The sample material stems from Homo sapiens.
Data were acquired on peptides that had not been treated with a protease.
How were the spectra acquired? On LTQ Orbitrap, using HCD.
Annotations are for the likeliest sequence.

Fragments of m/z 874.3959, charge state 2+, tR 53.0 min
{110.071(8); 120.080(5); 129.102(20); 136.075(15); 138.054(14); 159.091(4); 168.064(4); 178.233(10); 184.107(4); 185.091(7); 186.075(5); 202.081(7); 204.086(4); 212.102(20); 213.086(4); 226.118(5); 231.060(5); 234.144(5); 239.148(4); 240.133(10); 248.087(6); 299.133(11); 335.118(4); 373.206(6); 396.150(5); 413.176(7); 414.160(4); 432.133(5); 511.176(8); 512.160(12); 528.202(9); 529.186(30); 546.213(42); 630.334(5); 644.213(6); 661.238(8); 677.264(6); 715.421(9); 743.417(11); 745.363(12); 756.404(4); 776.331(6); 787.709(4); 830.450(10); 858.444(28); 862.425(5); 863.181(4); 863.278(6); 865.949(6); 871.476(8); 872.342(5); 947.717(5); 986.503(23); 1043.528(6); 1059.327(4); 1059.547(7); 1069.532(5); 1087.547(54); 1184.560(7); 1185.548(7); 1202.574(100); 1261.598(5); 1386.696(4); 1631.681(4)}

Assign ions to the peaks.
248.087 y2 +ND, 335.118 y3 +S, 546.213 y5 +PN, 661.238 y6 +D, 213.086 b2 +DP, 745.363 b7, 858.444 b8 +I, 986.503 b9 +Q, 1087.547 b10 +T, 1202.574 b11 +D, 231.060 y2-NH3, 432.133 y4-NH3, 528.202 y5-H2O, 529.186 y5-NH3, 644.213 y6-NH3, 872.342 y8-H2O, 1069.532 b10-H2O, 1184.560 b11-H2O, 1185.548 b11-NH3, 185.091 a2, 830.450 a8, 1059.547 a10, 184.107 PN-CO internal, 202.081 NS internal, 212.102 PN internal, 299.133 PNS internal, 413.176 PNSN internal, 414.160 DPNS internal, 630.334 PTGRFA internal, 120.080 F immonium

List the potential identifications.
1. DPTGRFAIQTDPNSND, probability 99%